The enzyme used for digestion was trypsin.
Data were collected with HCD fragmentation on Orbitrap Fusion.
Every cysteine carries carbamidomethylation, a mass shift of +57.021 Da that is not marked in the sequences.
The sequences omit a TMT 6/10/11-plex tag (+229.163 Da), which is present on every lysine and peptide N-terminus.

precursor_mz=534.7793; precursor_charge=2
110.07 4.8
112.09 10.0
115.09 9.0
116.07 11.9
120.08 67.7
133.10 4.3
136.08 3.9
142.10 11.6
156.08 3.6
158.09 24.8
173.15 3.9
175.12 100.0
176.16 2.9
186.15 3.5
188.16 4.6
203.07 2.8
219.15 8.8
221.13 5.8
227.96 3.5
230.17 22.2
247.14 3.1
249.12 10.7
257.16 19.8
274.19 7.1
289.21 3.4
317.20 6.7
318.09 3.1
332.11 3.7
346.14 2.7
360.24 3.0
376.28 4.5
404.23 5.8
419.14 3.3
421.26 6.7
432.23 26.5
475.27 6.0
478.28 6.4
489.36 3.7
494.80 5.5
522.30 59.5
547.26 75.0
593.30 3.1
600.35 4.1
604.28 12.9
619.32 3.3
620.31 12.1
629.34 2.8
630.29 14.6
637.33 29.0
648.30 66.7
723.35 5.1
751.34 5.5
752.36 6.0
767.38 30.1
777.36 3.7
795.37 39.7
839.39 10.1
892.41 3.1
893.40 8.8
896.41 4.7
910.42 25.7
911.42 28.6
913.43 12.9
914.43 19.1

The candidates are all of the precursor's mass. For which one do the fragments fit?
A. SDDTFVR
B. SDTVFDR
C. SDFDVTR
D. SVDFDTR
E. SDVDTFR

It is A, SDDTFVR. Matched b and y ions stand at 11 for A, 5 for B, 5 for C, 3 for D and 5 for E.

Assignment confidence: almost certain
Assigned peaks: 112.09 -> imm R-NH3 | 120.08 -> imm F | 158.09 -> y1-NH3 | 175.12 -> y1 | 219.15 -> internal FV-CO | 221.13 -> internal TF-CO | 230.17 -> cleaved tag | 247.14 -> internal FV | 249.12 -> internal TF | 257.16 -> y2-NH3 | 274.19 -> y2 | 289.21 -> a1 | 317.20 -> b1 | 332.11 -> internal DDT | 421.26 -> y3 | 432.23 -> b2 | 522.30 -> y4 | 547.26 -> b3 | 619.32 -> y5-H2O | 620.31 -> y5-NH3 | 630.29 -> b4-H2O | 637.33 -> y5 | 648.30 -> b4 | 752.36 -> y6 | 767.38 -> a5 | 777.36 -> b5-H2O | 795.37 -> b5